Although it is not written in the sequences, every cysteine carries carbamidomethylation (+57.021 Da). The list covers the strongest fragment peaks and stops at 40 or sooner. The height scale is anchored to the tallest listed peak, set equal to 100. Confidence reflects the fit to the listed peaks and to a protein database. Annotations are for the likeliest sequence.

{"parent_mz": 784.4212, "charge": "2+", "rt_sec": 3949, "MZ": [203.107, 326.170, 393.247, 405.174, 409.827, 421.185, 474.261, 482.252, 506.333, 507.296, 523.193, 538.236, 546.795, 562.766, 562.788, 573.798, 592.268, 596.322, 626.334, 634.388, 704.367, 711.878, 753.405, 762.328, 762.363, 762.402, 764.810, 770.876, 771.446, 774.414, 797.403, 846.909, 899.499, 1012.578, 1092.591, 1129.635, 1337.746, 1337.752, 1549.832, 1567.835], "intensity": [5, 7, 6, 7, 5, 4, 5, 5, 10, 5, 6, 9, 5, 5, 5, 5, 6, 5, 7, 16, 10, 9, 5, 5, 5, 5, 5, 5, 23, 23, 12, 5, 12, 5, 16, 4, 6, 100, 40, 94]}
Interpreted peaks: internal PLD (326.17), y3 (393.25), y4 (506.33), y5 (634.39), internal PLDLQH (704.37), y6 (771.45), b7 (797.40), y7 (899.50), y8 (1012.58), y11 (1337.75), precursor (1567.84)
Peptide matches:
- ETPLDLQHQLFVK	99%
Elemental formula: C72H114N18O21
Intensity explained: 57%
Bonds covered: 7 of 12
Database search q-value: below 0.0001
Precursor neutral mass: 1566.828 Da
Order not shown by the fragments: E1-T2, P3-D5, F11-K13

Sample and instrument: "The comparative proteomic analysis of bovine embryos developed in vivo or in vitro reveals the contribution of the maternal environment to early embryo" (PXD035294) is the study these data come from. Sample origin: Bos taurus. Recorded for this sample: material: pool of 4 embryos; time: 4-6 cell stage. Enzymatic digestion was performed using trypsin. The spectra were recorded on timsTOF.